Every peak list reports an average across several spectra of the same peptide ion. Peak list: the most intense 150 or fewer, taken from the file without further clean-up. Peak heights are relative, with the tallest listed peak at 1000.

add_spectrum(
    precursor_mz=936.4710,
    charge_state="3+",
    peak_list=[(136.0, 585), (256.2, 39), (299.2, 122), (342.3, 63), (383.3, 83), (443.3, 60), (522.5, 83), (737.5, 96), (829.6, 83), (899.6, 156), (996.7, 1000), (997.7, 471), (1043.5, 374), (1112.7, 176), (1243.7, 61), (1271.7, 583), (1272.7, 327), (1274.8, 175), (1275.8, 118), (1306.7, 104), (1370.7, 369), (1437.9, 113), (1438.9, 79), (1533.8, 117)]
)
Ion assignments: 899.6 = y9, 996.7 = y10 +P, 1437.9 = y13 +YYD, 1043.5 = b9, 522.5 = b9(2+), 1271.7 = b11 +VE, 1370.7 = b12 +V, 1533.8 = b13 +Y, 1243.7 = a11, 1274.8 = y12 or b23(2+), 136.0 = imm. Y, 997.7 = y10 M+1, 1272.7 = b11 M+1, 1438.9 = y13 M+1
Ranked matches:
1. VDDELRAEDVEVYYDPGELLGGLLK | 90%
PTMs: none; Elemental formula: C125H195N29O44; Intensity explained: 83%; Order not fixed by the main ion series: V1-D9, V10-E11, Y14-D15, G17-K25

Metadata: Sample species: Zea mays. Fragmentation | HCD. MS2 resolution: low (0.5 m/z tolerance).